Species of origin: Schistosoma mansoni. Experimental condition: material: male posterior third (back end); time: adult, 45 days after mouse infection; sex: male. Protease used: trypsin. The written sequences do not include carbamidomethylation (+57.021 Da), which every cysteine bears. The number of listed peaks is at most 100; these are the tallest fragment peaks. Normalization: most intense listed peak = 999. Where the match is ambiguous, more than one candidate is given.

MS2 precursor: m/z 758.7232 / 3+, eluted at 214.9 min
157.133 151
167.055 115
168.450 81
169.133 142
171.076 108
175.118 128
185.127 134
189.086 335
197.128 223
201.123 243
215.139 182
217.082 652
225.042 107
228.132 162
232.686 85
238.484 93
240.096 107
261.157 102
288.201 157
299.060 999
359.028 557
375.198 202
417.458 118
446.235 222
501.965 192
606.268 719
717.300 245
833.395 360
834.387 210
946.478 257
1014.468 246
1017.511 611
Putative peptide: SEMSGNLLQALLAIVQCANNK
Confidence: 90%
Modifications: only the fixed ones; Precursor mass error: -1.3 ppm; Bond coverage: 8 of 20; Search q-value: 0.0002; Taxon: Schistosoma mansoni; Stretches of unproven order: S1-E2, M3-L12, V15-Q16, N20-K21
Annotated peaks:
  261.157 y2 +NK
  375.198 y3 +N
  446.235 y4 +A
  606.268 y5 +C
  833.395 y7 +VQ
  946.478 y8 +I
  1017.511 y9 +A
  217.082 b2 +SE
  717.300 y6-NH3
  1014.468 b10-NH3
  189.086 a2
  157.133 AL-CO internal
  185.127 AL internal
  228.132 NL internal